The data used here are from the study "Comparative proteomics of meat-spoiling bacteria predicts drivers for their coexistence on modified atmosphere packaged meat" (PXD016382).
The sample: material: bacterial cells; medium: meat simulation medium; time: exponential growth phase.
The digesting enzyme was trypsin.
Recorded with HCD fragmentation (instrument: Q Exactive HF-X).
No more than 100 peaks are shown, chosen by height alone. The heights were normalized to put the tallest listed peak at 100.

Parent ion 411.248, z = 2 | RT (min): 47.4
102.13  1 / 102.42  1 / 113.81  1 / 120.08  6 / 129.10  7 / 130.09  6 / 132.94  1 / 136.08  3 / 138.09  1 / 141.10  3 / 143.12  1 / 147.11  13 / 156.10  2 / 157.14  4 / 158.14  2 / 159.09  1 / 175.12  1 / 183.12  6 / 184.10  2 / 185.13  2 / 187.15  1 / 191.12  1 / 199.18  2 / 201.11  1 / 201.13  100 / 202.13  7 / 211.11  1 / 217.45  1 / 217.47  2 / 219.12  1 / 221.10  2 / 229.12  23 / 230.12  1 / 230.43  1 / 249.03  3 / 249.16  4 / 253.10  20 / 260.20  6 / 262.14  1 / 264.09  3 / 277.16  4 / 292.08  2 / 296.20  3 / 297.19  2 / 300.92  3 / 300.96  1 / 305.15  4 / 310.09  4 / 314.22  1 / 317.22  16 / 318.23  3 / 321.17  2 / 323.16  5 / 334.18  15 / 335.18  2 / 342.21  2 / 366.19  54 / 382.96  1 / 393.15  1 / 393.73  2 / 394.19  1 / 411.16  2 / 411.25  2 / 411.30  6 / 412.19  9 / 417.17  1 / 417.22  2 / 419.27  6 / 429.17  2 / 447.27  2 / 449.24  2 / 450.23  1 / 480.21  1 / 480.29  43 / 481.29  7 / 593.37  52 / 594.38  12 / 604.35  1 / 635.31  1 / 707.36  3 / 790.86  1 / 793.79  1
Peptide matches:
* DLIYGIK (95%)
Molecular formula: C39H64N8O11; Calculated monoisotopic mass: 820.4695 Da; Matched intensity: 63%; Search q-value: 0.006; Measured neutral mass: 820.481 Da; Order not shown by the fragments: D1-L2
Explained peaks: {"147.11": "y1", "260.20": "y2", "317.22": "y3", "480.29": "y4", "593.37": "y5", "297.19": "y5++", "229.12": "b2", "342.21": "b3", "129.10": "y1-H2O", "130.09": "y1-NH3", "211.11": "b2-H2O", "201.13": "a2", "411.25": "precursor++", "221.10": "internal-YG", "249.16": "internal-IY-CO", "277.16": "internal-IY", "334.18": "internal-IYG", "447.27": "internal-LIYG", "136.08": "Imm-Y", "202.13": "a2 isotope", "230.12": "b2 isotope", "318.23": "y3 isotope", "335.18": "internal-IYG isotope", "481.29": "y4 isotope", "594.38": "y5 isotope"}